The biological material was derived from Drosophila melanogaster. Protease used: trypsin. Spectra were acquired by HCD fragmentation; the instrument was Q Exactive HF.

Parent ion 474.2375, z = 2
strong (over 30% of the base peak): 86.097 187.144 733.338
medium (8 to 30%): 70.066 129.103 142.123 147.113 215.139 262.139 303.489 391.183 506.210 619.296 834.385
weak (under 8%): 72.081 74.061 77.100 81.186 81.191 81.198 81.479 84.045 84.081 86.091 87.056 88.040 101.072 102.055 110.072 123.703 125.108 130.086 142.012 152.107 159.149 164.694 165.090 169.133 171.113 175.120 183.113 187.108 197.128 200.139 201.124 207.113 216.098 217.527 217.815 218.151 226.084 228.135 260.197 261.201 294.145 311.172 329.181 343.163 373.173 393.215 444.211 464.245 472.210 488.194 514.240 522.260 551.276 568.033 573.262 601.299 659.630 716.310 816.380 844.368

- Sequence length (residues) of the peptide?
  8 residues long.

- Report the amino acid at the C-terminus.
  Lysine, K.

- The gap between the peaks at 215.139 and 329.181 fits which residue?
  Gap: 114.042 | Match: asparagine (N) | Residue mass: 114.043

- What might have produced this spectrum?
  LTNIDEDK
ID confidence: 99%

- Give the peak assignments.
  74.061 [imm(T)], 84.045 [imm(E-H2O)], 84.081 [imm(K-NH3)], 86.097 [imm(L/I)], 87.056 [imm(N)], 88.040 [imm(D)], 102.055 [imm(E)], 129.103 [y1-H2O], 130.086 [y1-NH3], 147.113 [y1], 187.144 [a2], 197.128 [b2-H2O], 200.139 [internal-NI-CO], 215.139 [b2], 216.098 [internal-TN], 228.135 [internal-NI], 262.139 [y2], 311.172 [b3-H2O], 329.181 [b3], 343.163 [internal-NID], 373.173 [y3-H2O], 391.183 [y3], 444.211 [internal-TNID], 506.210 [y4], 619.296 [y5], 716.310 [y6-NH3], 733.338 [y6], 816.380 [y7-H2O], 834.385 [y7]